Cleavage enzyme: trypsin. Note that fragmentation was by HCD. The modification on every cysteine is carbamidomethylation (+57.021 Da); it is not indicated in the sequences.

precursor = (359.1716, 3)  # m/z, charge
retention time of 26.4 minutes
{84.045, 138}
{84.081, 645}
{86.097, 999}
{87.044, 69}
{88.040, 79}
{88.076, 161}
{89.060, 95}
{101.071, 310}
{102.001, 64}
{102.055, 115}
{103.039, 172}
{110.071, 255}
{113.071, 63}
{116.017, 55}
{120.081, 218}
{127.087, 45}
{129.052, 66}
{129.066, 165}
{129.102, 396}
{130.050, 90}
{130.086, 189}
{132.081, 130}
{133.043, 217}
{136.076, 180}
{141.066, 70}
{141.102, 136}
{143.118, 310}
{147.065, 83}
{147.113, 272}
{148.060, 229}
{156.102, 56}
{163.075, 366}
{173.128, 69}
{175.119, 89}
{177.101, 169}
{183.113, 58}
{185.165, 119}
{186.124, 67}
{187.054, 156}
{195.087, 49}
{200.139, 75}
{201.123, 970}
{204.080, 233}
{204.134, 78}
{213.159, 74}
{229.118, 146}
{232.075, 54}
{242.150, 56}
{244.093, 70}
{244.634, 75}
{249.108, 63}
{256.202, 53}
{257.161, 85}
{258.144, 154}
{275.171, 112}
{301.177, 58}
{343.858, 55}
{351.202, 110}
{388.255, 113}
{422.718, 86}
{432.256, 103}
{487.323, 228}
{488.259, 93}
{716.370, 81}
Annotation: 147.113 y1, 351.202 y3, 488.259 y4, 244.634 y4++, 301.177 y5++, 716.370 y6, 422.718 y8++, 232.075 b2, 129.102 y1-H2O, 130.086 y1-NH3, 133.043 a1, 204.080 a2, 244.093 int. GAD, 84.081 imm. K-NH3, 86.097 imm. L/I, 88.040 imm. D, 110.071 imm. H, 120.081 imm. F
Top candidate: CAGADIHGFK, fairly confident, 90%
Mods: only the fixed ones
Molecular formula: C46H70N14O14S
Mass error: +1.2 ppm
Explained intensity: 40%
Bond coverage: 6 of 9
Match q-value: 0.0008
Neutral mass: 1074.493 Da
Peptide ends: one end was not made by the enzyme
Residues the ladder does not order: C1-A2, G3-A4, G8-F9